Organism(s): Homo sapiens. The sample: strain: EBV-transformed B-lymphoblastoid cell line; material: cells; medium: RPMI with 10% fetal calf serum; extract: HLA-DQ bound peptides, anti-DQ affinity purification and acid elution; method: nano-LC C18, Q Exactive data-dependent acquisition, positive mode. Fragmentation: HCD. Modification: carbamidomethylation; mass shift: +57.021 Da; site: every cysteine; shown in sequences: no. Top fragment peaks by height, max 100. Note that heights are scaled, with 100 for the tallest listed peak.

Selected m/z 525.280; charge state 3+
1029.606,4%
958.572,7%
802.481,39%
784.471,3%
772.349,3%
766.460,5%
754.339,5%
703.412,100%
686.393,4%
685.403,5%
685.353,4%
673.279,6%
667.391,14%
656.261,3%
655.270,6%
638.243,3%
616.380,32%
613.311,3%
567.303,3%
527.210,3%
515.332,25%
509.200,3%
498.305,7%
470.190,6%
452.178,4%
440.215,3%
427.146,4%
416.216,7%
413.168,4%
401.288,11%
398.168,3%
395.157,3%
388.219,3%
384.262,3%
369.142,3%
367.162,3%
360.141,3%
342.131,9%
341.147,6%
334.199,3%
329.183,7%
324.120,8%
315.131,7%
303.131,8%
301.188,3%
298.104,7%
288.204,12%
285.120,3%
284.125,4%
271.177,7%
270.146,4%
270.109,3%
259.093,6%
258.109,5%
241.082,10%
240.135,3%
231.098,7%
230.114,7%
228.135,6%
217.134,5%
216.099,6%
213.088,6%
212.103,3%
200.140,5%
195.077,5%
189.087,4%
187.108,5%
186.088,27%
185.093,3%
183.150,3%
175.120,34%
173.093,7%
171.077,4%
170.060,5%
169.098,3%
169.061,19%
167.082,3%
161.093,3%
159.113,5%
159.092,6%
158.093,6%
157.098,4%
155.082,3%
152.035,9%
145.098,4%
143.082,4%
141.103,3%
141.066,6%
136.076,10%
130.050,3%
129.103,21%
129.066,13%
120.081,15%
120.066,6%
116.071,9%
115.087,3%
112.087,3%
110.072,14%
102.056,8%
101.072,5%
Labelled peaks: 175.120: y1 +R | 288.204: y2 +I | 401.288: y3 +L | 515.332: y4 +N | 616.380: y5 +T | 703.412: y6 +S | 802.481: y7 +V | 958.572: y9 +GV | 1029.606: y10 +A | 186.088: b2 +GQ | 315.131: b3 +E | 673.279: b7 | 772.349: b8 +V | 271.177: y2-NH3 | 384.262: y3-NH3 | 498.305: y4-NH3 | 685.403: y6-H2O | 784.471: y7-H2O | 169.061: b2-NH3 | 298.104: b3-NH3 | 427.146: b4-NH3 | 527.210: b5-H2O | 655.270: b7-H2O | 656.261: b7-NH3 | 754.339: b8-H2O | 158.093: a2 | 129.066: internal AG | 129.103: internal GV-CO | 145.098: internal TA-CO | 155.082: internal TA-H2O | 157.098: internal GV | 159.113: internal VS-CO | 161.093: internal ST-CO | 169.098: internal VS-H2O | 171.077: internal ST-H2O | 173.093: internal TA | 187.108: internal VS | 189.087: internal ST | 200.140: internal NL-CO | 212.103: internal TAG-H2O | 213.088: internal ET-H2O | 216.099: internal TN | 228.135: internal NL | 230.114: internal TAG | 231.098: internal ET | 241.082: internal EE-H2O | 258.109: internal QE | 259.093: internal EE | 285.120: internal STN-H2O | 303.131: internal STN | 329.183: internal TNL | 342.131: internal EET-H2O | 360.141: internal EET | 416.216: internal STNL | 101.072: Q immonium | 102.056: E immonium | 112.087: R-NH3 immonium
Call: GQEETAGVVSTNLIR, probability 99%
Mods: none
Elemental formula: C65H112N20O25
Theoretical neutral mass: 1572.8107 Da
Share of listed intensity explained: 73%
Species: Homo sapiens
Precursor neutral mass: 1572.818 Da